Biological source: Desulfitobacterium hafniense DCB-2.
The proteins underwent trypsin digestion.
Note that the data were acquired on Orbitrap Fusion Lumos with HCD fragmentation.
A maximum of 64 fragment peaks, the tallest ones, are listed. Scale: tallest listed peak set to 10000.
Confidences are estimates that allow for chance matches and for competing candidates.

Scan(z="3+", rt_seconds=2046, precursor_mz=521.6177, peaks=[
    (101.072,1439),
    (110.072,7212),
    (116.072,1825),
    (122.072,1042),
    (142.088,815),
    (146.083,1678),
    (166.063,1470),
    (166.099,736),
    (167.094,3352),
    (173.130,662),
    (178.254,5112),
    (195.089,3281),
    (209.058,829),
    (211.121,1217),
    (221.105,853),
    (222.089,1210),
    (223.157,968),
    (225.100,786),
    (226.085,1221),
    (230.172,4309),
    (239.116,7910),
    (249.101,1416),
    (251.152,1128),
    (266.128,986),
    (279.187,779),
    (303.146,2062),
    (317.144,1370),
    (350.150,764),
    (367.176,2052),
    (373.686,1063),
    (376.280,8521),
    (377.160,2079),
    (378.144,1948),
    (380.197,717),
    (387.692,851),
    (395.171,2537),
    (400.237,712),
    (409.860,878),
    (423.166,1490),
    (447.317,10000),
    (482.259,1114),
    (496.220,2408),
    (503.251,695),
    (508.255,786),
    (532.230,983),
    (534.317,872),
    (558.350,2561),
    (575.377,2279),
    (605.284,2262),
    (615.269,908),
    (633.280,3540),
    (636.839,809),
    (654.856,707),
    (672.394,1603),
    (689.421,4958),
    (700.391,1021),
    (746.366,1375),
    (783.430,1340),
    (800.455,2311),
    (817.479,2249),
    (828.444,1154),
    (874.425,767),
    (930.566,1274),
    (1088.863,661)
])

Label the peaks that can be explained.
376.280 y1 +K[TMT6plex] | 447.317 y2 +A | 575.377 y3 +Q | 689.421 y4 +N | 817.479 y5 +Q | 930.566 y6 +L | 534.317 y7^2 +H | 239.116 b2 +TH | 367.176 b3 +Q | 496.220 b4 +E | 633.280 b5 +H | 317.144 b5^2 | 746.366 b6 +L | 373.686 b6^2 | 874.425 b7 +Q | 558.350 y3-NH3 | 672.394 y4-NH3 | 800.455 y5-NH3 | 221.105 b2-H2O | 350.150 b3-NH3 | 615.269 b5-H2O | 211.121 a2 | 605.284 a5 | 223.157 HL-CO internal | 251.152 HL internal | 266.128 HQ internal | 377.160 HQE-H2O internal | 380.197 EHL internal | 395.171 HQE internal | 508.255 QEHL internal | 532.230 HQEH internal | 101.072 immonium Q | 110.072 immonium H | 230.172 intact tag

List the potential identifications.
THQEHLQNQAK[TMT6plex]
Confidence: very strong

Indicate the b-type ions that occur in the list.
b2, b3, b4, b5, b6 and b7.